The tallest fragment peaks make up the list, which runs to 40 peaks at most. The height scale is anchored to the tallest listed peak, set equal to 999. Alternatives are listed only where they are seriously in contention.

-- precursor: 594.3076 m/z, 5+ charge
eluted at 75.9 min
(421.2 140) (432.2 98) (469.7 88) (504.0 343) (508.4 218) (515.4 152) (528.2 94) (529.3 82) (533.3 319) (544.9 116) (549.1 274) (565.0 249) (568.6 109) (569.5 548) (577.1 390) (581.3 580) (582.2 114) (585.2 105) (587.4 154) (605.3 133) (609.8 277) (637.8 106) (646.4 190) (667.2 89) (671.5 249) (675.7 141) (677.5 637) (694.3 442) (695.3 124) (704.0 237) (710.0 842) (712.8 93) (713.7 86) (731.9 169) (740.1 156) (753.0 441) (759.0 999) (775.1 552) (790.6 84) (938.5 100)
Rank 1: HQEGEIFDTEK[+229.1629]EK[+229.1629]YEITEQR (prob. 99%)
Modified residues: a TMT 6/10/11-plex tag on K11 and a TMT 6/10/11-plex tag on K13; Calculated mass: 2966.5027 Da; Mass error: -0.4 ppm; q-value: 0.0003; Protein: Large ribosomal subunit protein eL6 (RPL6, Q02878); Protein positions: 227-246; Neutral mass: 2966.502 Da; Stretches of unproven order: H1-E5, D8-K13, Y14-E15, E18-R20
Identified fragments:
y14³⁺	759.0
y13³⁺	710.0
b13³⁺	677.5
b5	581.3
b15³⁺	775.1
b6	694.3
y4	533.3
y5	646.4
y4-H2O or b11³⁺	515.4
b7²⁺	421.2
b6 iso1	695.3
b5 iso1	582.2
y7	938.5
y3	432.2

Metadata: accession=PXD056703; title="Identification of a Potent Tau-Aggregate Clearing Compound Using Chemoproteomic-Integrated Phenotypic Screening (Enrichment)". Source organism: Homo sapiens. The sample: strain: SH-SY5Y; material: cell lysate; extract: streptavidin enrichment of probe-labelled proteins. Cleaved with trypsin. Instrument used: Orbitrap Fusion Lumos. Fragmentation used: CID. Fragment tolerance: 0.5 m/z.